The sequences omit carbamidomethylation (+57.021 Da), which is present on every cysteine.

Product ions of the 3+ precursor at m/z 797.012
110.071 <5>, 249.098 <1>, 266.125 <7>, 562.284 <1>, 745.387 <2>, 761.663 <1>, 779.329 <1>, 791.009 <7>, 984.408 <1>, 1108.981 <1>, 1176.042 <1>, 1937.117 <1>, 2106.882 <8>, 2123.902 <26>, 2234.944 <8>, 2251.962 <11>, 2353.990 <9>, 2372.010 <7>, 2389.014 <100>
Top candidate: HQGVMVGMGQKDSYVGDEAQSK + a calcium ion in place of two protons (+37.947 Da) (site open)
Probability correct: 40%
Close rivals: none
Precursor neutral mass: 2388.014 Da
Peak assignments:
- 110.071: immonium H
- 249.098: b(2)-NH3
- 266.125: b(2)
- 562.284: y(5)
- 791.009: precursor-H2O^3
- 984.408: y(18)^2
- 2106.882: y(20)-NH3
- 2123.902: y(20)
- 2234.944: y(21)-NH3
- 2251.962: y(21)
- 2389.014: precursor

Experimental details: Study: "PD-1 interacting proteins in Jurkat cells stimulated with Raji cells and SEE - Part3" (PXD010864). The sample under study is from Homo sapiens. Conditions of this sample: strain: Jurkat T cells with Raji B cells; material: cell lysate; extract: Strep-Tactin affinity purification of PD-1 complexes. Enzyme used for proteolysis: trypsin. Run on Orbitrap Fusion Lumos. Fragment m/z values are singly charged equivalents where a charge could be assigned, and as recorded otherwise.